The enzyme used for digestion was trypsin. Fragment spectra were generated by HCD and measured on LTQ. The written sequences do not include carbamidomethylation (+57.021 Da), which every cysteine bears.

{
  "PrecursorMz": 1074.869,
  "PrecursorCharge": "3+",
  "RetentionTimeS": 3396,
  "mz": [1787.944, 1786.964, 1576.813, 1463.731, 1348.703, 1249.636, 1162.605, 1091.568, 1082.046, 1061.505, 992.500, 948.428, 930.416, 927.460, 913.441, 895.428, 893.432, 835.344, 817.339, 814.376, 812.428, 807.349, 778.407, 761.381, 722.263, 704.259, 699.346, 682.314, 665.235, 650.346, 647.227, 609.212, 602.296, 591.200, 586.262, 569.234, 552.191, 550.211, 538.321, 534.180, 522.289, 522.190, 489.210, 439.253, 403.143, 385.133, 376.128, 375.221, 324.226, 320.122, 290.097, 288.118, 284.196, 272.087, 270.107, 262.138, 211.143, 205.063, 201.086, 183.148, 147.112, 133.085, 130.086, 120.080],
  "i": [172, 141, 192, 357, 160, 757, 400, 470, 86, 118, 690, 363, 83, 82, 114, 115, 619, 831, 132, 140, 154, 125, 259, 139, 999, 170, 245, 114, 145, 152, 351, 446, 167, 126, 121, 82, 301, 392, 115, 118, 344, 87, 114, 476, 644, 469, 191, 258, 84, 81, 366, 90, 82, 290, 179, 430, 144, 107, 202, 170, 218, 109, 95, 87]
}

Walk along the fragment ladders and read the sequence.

Neutral precursor mass: 3221.585 Da, from m/z 1074.869 at charge 3+.

Start at 19.018 (water plus a proton) and follow the y series from the C-terminus:
y1 147.112: +128.094 = K
y2 262.138: +115.026 = D
y3 375.221: +113.083 = L/I
y4 522.289: +147.068 = F
y5 650.346: +128.057 = Q
y6 778.407: +128.061 = Q
y7 893.432: +115.025 = D
y8 992.500: +99.068 = V
y9 1091.568: +99.068 = V
y10 1162.605: +71.037 = A
y11 1249.636: +87.031 = S
y12 1348.703: +99.067 = V
y13 1463.731: +115.028 = D
y14 1576.813: +113.082 = L/I
y16 1786.964: +210.151 = tentatively L/I + P, order unknown
The last y ion falls 1435.63 short of MH+, which corresponds to a gap (residues unknown)

b series, N-terminal end first, starting from the mass of a proton (1.007):
b2 201.086: +200.079 = tentatively A + E, order unknown
b3 288.118: +87.032 = S
b4 403.143: +115.025 = D
b5 550.211: +147.068 = F
b6 665.235: +115.024 = D
b7 722.263: +57.028 = G
b8 835.344: +113.081 = L/I
b9 948.428: +113.084 = L/I
b10 1061.505: +113.077 = L/I

From b 1061.505, y 1786.964 and the neutral mass: 375.13 = a gap (residues unknown)

Sequence with mass gaps: [gap 200.079]SDFDGLLL[gap 375.13][gap 210.151]LDVSAVVDQQFLDK. Leu and Ile weigh the same, so both are written L.

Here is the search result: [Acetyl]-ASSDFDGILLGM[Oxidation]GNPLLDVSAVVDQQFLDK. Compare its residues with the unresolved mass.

[Acetyl]-AS weighs 200.080, for the gap of 200.079.
GM[Oxidation]GN weighs 375.121, for the gap of 375.13.
PL weighs 210.137, for the gap of 210.151.
The whole peptide comes to 3221.580 Da, against 3221.585 measured.

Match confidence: almost certain, 99%
Annotated peaks: 120.080 is imm(F), 130.086 is y1-NH3, 147.112 is y1, 183.148 is internal-PL-CO, 201.086 is b2, 205.063 is internal-GM[Oxidation], 211.143 is internal-PL, 262.138 is y2, 270.107 is b3-H2O, 272.087 is internal-SSD-H2O, 284.196 is internal-GIL, 288.118 is b3, 290.097 is internal-SSD, 320.122 is internal-FDG, 324.226 is internal-PLL, 375.221 is y3, 376.128 is internal-GM[Oxidation]GN, 385.133 is b4-H2O, 403.143 is b4, 439.253 is internal-PLLD, 522.289 is y4, 538.321 is internal-PLLDV, 550.211 is b5, 647.227 is b6-H2O, 650.346 is y5, 665.235 is b6, 722.263 is b7, 761.381 is y6-NH3, 778.407 is y6, 807.349 is a8, 817.339 is b8-H2O, 835.344 is b8, 893.432 is y7, 930.416 is b9-H2O, 948.428 is b9, 992.500 is y8, 1061.505 is b10, 1091.568 is y9, 1162.605 is y10, 1249.636 is y11, 1348.703 is y12, 1463.731 is y13, 1576.813 is y14, 1786.964 is y16